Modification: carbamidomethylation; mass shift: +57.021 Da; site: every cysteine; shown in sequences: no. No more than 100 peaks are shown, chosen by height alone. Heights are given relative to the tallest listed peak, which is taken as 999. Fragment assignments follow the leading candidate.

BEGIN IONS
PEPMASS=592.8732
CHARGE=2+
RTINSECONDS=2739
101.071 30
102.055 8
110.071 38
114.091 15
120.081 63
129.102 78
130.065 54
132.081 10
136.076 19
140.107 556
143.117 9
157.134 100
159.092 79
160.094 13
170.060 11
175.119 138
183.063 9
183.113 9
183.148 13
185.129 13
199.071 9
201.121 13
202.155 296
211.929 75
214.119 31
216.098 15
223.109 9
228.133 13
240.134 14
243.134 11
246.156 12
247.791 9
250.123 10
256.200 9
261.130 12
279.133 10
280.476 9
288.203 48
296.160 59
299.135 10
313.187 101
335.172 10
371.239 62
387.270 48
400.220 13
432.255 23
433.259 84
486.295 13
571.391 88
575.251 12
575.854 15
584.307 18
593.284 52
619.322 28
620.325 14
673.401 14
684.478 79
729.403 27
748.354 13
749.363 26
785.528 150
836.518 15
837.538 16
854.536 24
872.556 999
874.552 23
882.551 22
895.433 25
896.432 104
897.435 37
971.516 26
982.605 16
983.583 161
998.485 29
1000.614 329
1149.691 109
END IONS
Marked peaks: 101.071: Imm-Q, 157.134: a1, 175.119: y1, 216.098: int QS, 288.203: y2, 296.160: b2-NH3, 313.187: b2, 387.270: y3, 400.220: b3, 486.295: int STLK[Propionyl], 571.391: y4, 684.478: y5, 785.528: y6, 872.556: y7, 982.605: y8-H2O, 983.583: y8-NH3, 1000.614: y8
Proposed peptide: K[Propionyl]QSTLK[Propionyl]VLR [medium, 80%]; else [Propionyl]-KQSTLK[Propionyl]VLR [very low, 10%]
The peaks do not settle the modification site.
Protein's organism: Saccharomyces cerevisiae

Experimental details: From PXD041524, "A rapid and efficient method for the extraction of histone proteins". The sample analysed here came from Saccharomyces cerevisiae. Peptides were generated by digestion with trypsin. The mass spectrometer used for acquisition was Q Exactive HF.